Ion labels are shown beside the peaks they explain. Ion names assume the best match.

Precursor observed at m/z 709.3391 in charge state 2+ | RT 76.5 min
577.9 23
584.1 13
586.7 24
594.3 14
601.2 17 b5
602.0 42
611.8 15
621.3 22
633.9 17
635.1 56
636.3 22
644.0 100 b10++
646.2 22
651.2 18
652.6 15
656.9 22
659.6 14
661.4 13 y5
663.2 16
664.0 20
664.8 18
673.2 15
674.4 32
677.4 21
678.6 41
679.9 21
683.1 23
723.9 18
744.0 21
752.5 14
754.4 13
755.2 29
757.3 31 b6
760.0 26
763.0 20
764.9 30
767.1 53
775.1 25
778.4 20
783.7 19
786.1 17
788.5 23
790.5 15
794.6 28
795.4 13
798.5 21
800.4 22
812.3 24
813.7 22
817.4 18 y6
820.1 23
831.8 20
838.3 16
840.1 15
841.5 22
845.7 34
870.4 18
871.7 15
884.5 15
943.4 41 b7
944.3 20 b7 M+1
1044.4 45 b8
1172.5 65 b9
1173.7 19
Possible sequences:
- DVEEQRWTQNL [almost certain]
Modifications: none; Error: +0.2 ppm; Intensity explained: 22%; Bond coverage: 6 of 10; Source protein: ERO1-like protein 1 (ero11, O74401); Position in protein: 239-249

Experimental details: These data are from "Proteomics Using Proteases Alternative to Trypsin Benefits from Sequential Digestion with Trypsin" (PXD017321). Species of origin: Schizosaccharomyces pombe OY26. Sample details: strain: oy26; material: whole cell lysate; extract: in-gel digest with AspN. The proteins were cleaved with Asp-N. These are CID spectra acquired on LTQ Orbitrap Elite. Fragment m/z values are accurate only to about 0.5.